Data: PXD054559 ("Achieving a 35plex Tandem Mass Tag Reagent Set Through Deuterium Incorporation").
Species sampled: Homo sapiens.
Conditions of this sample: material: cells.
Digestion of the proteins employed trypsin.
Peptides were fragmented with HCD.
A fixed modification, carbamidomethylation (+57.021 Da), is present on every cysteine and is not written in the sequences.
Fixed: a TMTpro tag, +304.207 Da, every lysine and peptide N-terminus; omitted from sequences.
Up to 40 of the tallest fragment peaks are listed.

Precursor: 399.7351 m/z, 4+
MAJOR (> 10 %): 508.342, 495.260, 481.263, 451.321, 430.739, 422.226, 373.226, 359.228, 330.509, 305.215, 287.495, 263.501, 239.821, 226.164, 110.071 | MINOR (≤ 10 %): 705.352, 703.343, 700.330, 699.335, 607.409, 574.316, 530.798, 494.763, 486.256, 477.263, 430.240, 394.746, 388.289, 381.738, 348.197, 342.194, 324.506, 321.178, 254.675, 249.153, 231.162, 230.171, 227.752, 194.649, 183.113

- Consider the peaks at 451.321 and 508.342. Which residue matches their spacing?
  Spacing 57.021 -> glycine (G), residue mass 57.021.

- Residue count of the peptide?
  The peptide is 8 residues long.

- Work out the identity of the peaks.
  110.071 [immonium H], 226.164 [y1^2], 231.162 [b1^2], 249.153 [b3^3], 254.675 [y2^2], 287.495 [b4^3], 305.215 [cleaved tag], 330.509 [b5^3], 373.226 [b3^2], 422.226 [b4-17^2], 430.739 [b4^2], 451.321 [y1], 486.256 [b5-18^2], 495.260 [b5^2], 508.342 [y2], 607.409 [y3]

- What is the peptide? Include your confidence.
  - RFHDEVGK (98%)